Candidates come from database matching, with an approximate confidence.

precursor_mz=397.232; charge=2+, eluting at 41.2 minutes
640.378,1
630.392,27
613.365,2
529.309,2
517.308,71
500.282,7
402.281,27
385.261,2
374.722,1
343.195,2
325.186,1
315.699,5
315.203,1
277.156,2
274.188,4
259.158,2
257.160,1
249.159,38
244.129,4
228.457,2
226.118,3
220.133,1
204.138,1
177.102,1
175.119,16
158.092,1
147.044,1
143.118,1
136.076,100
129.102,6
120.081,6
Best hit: YLALSAR
Confidence in the match: moderate, 65%
Alternative assignments: none in contention
Measured neutral mass: 792.449 Da
Assignments: 136.076 -> Y immonium, 158.092 -> y1-NH3, 175.119 -> y1, 249.159 -> a2, 259.158 -> y5(2+), 277.156 -> b2, 315.699 -> y6(2+), 343.195 -> ALSA internal, 500.282 -> y5-NH3, 517.308 -> y5, 613.365 -> y6-NH3, 630.392 -> y6

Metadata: Species: Homo sapiens. Conditions of this sample: strain: HEK-293T; material: nuclear extract; extract: mNeonGreen-Trap immunoprecipitation. Protease: trypsin. For these measurements the instrument was Orbitrap Exploris 480 and fragmentation was done by HCD.